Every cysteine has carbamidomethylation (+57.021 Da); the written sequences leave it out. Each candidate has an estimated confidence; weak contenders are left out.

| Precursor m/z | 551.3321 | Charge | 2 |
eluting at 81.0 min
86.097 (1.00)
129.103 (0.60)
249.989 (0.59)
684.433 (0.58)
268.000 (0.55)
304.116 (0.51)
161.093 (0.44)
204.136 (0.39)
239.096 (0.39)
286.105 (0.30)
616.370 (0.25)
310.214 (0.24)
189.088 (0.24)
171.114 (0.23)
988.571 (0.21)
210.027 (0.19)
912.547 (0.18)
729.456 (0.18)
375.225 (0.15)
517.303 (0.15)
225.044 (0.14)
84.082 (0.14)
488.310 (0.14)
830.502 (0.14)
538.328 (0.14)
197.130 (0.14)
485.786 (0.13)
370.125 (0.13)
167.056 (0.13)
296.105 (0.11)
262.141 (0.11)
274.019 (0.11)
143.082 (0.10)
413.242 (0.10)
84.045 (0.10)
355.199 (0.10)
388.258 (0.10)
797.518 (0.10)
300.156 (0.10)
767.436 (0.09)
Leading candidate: LGTTLVEAIKG - confident, 99%
Calculated monoisotopic mass: 1100.6441 Da; Mass error: +5.0 ppm; Cleavages seen: 8 of 10; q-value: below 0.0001; Observed mass: 1100.650 Da
Identified fragments: 204.136 y(2) +KG | 388.258 y(4) +AI | 517.303 y(5) +E | 616.370 y(6) +V | 729.456 y(7) +L | 830.502 y(8) +T | 988.571 y(10) +GT | 171.114 b(2) +LG | 485.786 y(10)-H2O++ | 355.199 b(4)-H2O | 767.436 b(8)-H2O | 300.156 internal VEA | 413.242 internal LVEA | 84.045 immonium E-H2O | 84.082 immonium K-NH3 | 86.097 immonium L/I
Likely also present: TSDLPVLIDK, 2+, precursor 550.81. Ions: 189.088 b(2) | 262.141 y(2) | 304.116 b(3) | 375.225 y(3) | 488.310 y(4) | 684.433 y(6) | 797.518 y(7) | 912.547 y(8)

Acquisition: Enzymatic digestion was performed using trypsin. The mass spectrometer was Q Exactive.